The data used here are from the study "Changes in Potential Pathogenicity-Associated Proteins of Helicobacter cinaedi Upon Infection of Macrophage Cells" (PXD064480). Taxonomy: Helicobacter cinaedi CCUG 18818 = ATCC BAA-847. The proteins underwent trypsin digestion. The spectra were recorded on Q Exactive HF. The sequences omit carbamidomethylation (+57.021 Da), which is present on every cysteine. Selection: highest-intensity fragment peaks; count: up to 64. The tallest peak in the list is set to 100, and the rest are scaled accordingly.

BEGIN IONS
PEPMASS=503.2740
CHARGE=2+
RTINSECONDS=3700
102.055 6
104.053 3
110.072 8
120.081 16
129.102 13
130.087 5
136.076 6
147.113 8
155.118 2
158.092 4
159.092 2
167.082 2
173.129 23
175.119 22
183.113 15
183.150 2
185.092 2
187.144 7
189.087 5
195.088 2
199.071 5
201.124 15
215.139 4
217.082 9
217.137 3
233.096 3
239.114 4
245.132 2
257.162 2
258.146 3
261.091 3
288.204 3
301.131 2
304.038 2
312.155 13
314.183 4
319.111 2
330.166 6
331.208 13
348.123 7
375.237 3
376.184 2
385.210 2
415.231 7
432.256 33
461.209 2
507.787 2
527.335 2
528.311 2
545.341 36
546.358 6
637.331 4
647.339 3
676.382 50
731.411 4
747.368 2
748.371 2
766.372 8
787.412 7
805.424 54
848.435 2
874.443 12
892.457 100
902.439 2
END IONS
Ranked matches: {"ISEMLTGVR": "almost certain"}
Monoisotopic mass: 1004.5325 Da
Mass error: +1.0 ppm
Backbone bonds with an ion: 7 of 8
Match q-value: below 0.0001
Protein's organism: Helicobacter cinaedi
Ion assignments:
- Imm-E, 102.055
- Imm-M, 104.053
- y1-17, 158.092
- a2, 173.129
- y1, 175.119
- b2-18, 183.113
- int. LT-28, 187.144
- int. SE-28, 189.087
- int. SE-18, 199.071
- b2, 201.124
- int. LT, 215.139
- int. SE, 217.082
- int. ML-28, 217.137
- int. EM-28, 233.096
- int. ML, 245.132
- y2-17, 257.162
- int. TGV, 258.146
- int. EM, 261.091
- b3-18, 312.155
- y3-17, 314.183
- b3, 330.166
- y3, 331.208
- int. SEM, 348.123
- y4-17, 415.231
- y4, 432.256
- b4, 461.209
- y5-18, 527.335
- y5-17, 528.311
- y5, 545.341
- y6, 676.382
- y7-18, 787.412
- y7, 805.424
- y8-18, 874.443
- y8, 892.457